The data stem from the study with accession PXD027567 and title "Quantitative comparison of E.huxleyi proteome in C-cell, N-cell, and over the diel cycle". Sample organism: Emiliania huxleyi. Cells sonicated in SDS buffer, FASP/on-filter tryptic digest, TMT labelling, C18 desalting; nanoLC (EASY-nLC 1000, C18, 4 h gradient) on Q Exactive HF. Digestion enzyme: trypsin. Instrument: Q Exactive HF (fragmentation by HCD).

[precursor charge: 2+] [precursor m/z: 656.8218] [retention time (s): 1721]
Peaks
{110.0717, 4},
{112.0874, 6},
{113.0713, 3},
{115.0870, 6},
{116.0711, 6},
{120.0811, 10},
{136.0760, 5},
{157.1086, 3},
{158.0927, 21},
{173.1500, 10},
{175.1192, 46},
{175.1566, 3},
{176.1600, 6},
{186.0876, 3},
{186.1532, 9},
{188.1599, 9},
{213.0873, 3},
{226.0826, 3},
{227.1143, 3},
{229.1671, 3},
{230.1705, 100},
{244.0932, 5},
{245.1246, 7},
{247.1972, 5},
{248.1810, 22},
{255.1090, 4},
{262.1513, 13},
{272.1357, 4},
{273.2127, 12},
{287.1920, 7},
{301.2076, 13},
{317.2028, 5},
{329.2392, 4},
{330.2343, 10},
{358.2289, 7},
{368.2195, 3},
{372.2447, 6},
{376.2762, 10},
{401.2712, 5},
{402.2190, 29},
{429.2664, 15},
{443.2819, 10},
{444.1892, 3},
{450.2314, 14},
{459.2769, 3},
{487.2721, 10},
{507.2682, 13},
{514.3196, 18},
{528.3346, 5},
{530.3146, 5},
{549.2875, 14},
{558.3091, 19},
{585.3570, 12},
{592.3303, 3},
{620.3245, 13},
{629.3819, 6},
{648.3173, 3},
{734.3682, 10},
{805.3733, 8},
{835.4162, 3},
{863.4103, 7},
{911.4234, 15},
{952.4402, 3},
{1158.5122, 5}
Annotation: 112.09 (immonium R-17); 120.08 (immonium F); 157.11 (y1-18); 158.09 (y1-17); 175.12 (y1); 230.17 (intact tag); 245.12 (y2-17); 262.15 (y2); 287.19 (b1); 402.22 (b2); 450.23 (y4); 549.29 (b3); 592.33 (a4); 620.32 (b4); 734.37 (b5); 835.42 (a6); 863.41 (b6); 911.42 (y8)
Best match: (+229.16)-GDFANETSSR
Match confidence: 0.99
Calculated monoisotopic mass: 1311.6258 Da | Backbone bonds with an ion: 8 of 9 | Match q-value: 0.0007 | Observed mass: 1311.629 Da